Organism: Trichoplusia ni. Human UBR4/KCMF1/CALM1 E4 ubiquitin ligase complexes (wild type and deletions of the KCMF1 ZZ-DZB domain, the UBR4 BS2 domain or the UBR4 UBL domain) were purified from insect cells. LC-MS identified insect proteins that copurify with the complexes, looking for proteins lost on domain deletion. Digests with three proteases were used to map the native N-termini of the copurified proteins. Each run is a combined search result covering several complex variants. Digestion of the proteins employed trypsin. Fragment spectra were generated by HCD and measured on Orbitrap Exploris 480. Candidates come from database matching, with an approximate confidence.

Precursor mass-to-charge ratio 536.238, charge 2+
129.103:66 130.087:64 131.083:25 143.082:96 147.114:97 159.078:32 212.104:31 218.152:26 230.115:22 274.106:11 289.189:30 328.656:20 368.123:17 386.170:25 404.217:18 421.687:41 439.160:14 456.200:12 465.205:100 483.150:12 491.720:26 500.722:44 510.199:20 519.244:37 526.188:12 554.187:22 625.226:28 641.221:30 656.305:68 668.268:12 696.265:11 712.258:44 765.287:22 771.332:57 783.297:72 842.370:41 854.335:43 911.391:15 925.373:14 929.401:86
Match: AASADHDDAAK
P(correct): 0.99
Modifications: none | Chemical formula: C42H66N14O19 | Calculated mass: 1070.4629 Da | Intensity explained: 89% | Backbone bonds with an ion: 10 of 10 | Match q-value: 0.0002 | Order not fixed by the main ion series: none
Annotation: 129.103 [y1-H2O], 130.087 [y1-NH3], 131.083 [internal AS-CO], 143.082 [b2], 147.114 [y1], 159.078 [internal AS], 212.104 [b3-H2O], 218.152 [y2], 230.115 [b3], 274.106 [internal SAD], 289.189 [y3], 328.656 [y6++], 368.123 [internal DHD], 386.170 [y7++], 404.217 [y4], 421.687 [y8++], 439.160 [internal ADHD], 456.200 [y9-H2O++], 465.205 [y9++], 483.150 [internal DHDD], 491.720 [y10-H2O++], 500.722 [y10++], 519.244 [y5], 656.305 [y6], 668.268 [b7], 765.287 [b8-H2O], 771.332 [y7], 783.297 [b8], 842.370 [y8], 854.335 [b9], 911.391 [y9-H2O], 925.373 [b10], 929.401 [y9]